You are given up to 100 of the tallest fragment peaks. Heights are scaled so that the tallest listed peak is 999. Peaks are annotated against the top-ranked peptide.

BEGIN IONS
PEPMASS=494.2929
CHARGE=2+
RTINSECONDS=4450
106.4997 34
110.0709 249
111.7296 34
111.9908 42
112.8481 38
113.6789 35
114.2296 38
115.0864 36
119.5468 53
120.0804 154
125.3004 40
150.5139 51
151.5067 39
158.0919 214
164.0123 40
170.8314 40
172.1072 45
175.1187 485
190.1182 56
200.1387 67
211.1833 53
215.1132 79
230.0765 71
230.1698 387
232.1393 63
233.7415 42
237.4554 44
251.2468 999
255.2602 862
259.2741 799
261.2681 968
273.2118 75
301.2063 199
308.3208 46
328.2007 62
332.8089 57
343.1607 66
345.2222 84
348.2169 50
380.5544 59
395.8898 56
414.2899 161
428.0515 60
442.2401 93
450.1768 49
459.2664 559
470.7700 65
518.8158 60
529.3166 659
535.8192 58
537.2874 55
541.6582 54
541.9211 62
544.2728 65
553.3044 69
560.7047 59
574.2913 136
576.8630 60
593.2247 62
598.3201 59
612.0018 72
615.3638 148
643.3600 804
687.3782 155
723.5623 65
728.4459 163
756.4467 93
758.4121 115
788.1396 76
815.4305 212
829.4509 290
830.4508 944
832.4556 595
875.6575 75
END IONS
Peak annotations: 158.0919 = y1-NH3, 175.1187 = y1, 215.1132 = y2-NH3, 230.1698 = intact tag, 232.1393 = y2, 273.2118 = a1, 301.2063 = b1, 328.2007 = y3-NH3, 343.1607 = int(LDN), 345.2222 = y3, 414.2899 = b2, 442.2401 = y4-NH3, 459.2664 = y4, 529.3166 = b3, 574.2913 = y5, 615.3638 = a4, 643.3600 = b4, 687.3782 = y6, 728.4459 = a5, 756.4467 = b5
Best hit: (+229.16)-ALDNLGR
Conf.: 99%
Could also be: none
Calculated monoisotopic mass: 986.5712 Da
Error: +0.1 ppm
Bond coverage: 6 of 6
Protein: Outer dynein arm-docking complex subunit 4 (MGAL_10B020476, A0A8B6DRX3)
Location: 385-391
Species: Mytilus galloprovincialis
Neutral mass: 986.571 Da

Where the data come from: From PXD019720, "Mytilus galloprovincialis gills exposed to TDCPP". The sample was sourced from Mytilus galloprovincialis. The digest was prepared with trypsin. Instrument of acquisition: LTQ Orbitrap Elite.